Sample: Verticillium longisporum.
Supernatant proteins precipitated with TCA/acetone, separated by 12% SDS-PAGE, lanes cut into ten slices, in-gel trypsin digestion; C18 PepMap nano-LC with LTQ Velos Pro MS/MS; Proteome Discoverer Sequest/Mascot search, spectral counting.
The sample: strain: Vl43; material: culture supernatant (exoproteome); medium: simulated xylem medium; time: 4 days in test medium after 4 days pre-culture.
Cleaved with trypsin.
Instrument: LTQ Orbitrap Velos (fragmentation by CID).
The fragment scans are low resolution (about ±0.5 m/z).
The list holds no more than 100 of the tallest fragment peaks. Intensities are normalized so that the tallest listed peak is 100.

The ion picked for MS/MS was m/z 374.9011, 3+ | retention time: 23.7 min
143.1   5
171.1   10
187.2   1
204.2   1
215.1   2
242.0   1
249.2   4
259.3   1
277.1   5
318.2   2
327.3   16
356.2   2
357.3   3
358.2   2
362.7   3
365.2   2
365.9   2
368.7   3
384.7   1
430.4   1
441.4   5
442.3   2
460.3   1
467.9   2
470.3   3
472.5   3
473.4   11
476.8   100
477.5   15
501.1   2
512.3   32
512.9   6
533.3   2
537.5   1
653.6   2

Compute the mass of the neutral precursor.
Neutral mass = 3 × (m/z − 1.00728) = 1121.681 Da.

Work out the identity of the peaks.
357.3	y3
327.3	y6^2
441.4	y8^2
476.8	y9^2
512.3	y10^2
171.1	b2
470.3	b5
143.1	a2

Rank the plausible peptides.
VAAIDPAKPIK
Conf.: 99%

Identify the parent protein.
Uncharacterized protein (HYQ45_000252, A0A8I3A2R2), residues 201 to 211; the same sequence is also encoded elsewhere (other genes: 5).